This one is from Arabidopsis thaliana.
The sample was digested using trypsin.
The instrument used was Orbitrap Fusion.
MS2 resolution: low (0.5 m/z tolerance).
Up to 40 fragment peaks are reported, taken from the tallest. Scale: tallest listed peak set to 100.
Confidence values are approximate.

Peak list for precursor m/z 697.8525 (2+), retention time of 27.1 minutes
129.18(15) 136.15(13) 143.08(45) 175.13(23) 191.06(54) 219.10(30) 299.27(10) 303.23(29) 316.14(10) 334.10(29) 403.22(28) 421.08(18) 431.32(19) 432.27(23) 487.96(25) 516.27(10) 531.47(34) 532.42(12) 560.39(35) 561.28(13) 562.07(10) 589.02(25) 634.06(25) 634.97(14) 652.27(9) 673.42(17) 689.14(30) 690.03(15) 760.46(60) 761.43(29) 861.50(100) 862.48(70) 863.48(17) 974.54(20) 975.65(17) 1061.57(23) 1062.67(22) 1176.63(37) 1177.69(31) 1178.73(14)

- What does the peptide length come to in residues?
  12 amino acid residues.

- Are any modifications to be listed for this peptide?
  No modifications to list.

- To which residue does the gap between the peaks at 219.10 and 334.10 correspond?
  The interval measures 115.00 and matches aspartate (D), residue mass 115.03.

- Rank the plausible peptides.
  SMDSLTSIKEQR [very strong, 99%]

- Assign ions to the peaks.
  861.50 = y7; 862.48 = y7 isotope; 760.46 = y6; 191.06 = a2; 1176.63 = y10; 560.39 = y4; 531.47 = y9^2+; 1177.69 = y10 isotope; 689.14 = parent-H2O^2+; 219.10 = b2; 303.23 = y2; 334.10 = b3; 761.43 = y6 isotope; 403.22 = b4-H2O; 487.96 = y8^2+; 589.02 = y10^2+; 432.27 = y3; 1061.57 = y9; 175.13 = y1; 974.54 = y8; 431.32 = y7^2+; 421.08 = b4; 673.42 = y5; 561.28 = y4 isotope; 516.27 = b5-H2O; 316.14 = b3-H2O

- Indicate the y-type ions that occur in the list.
  y1, y2, y3, y4, y5, y6, y7, y8, y9 and y10.

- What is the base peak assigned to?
  The ion at m/z 861.50 is y7, corresponding to the last 7 residues (TSIKEQR), charge 1+.

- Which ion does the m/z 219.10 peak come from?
  At m/z 219.10 the ion is b2, which denotes the first 2 residues (SM), charge 1+.